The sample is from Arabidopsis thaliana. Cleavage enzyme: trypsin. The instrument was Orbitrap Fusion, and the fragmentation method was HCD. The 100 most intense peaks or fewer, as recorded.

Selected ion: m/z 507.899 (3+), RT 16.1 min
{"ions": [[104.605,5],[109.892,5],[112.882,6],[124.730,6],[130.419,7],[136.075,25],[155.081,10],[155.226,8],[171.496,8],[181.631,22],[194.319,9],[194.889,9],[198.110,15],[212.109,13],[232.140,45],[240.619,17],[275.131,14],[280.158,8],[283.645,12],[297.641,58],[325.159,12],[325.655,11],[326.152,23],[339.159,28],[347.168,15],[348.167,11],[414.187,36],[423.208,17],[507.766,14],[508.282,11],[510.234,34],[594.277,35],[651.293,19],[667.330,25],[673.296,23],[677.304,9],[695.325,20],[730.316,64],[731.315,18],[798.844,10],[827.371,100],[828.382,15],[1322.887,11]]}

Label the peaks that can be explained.
232.140: y2, 347.168: y3, 510.234: y4, 673.296: y5, 730.316: y6, 827.371: y7, 414.187: y7 2+, 423.208: b3, 212.109: b3 2+, 240.619: b4 2+, 594.277: b5, 297.641: b5 2+, 695.325: b6, 348.167: b6 2+, 677.304: b6-H2O, 339.159: b6-H2O 2+, 667.330: a6, 155.081: internal-PG, 136.075: imm. Y, 731.315: y6 iso1, 828.382: y7 iso1

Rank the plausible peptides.
* REHGNTPGYYDGR (secure, 99%)

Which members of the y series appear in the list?
y2, y3, y4, y5, y6 and y7.

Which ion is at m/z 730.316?
For m/z 730.316, the assignment is y6: the last 6 residues (GYYDGR), charge 1+.